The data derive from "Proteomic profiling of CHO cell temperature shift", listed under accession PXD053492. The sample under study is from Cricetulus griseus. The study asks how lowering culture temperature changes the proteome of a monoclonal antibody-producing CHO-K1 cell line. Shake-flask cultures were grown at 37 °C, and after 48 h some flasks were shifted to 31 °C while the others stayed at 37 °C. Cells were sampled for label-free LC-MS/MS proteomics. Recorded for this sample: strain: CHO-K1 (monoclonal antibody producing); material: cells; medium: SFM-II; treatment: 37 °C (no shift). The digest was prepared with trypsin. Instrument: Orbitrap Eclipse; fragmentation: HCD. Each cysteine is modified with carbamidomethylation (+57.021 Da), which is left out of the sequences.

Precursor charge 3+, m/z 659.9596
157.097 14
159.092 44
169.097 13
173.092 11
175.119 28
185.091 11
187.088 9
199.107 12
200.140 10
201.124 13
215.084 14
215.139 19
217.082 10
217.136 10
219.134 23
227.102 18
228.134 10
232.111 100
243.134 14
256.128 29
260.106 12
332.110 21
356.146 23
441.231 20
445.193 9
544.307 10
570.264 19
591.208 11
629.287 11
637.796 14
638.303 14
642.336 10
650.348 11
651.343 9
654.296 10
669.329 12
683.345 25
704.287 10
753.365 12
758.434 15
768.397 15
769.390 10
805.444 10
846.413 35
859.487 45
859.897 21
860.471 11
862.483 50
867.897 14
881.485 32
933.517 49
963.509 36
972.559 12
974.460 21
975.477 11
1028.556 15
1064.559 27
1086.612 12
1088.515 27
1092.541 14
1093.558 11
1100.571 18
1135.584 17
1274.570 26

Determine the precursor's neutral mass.
1976.857 Da; that is (m/z − 1.00728) times 3.

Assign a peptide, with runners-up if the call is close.
CVDTDIWNQYLEHER (99%)

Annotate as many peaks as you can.
imm W	159.092
y1	175.119
a2	232.111
b2	260.106
internal DTD	332.110
internal DTDI	445.193
y4	570.264
b5	591.208
y9-NH3²⁺	629.287
y9²⁺	637.796
y9²⁺ iso1	638.303
parent-NH3³⁺	654.296
y5	683.345
b6	704.287
y6	846.413
y13²⁺	859.897
y7	974.460
y8	1088.515
y9	1274.570

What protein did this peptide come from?
Sugar phosphate phosphatase (Armt1, G3GU16), residues 82 to 96.

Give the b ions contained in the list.
b2, b5 and b6.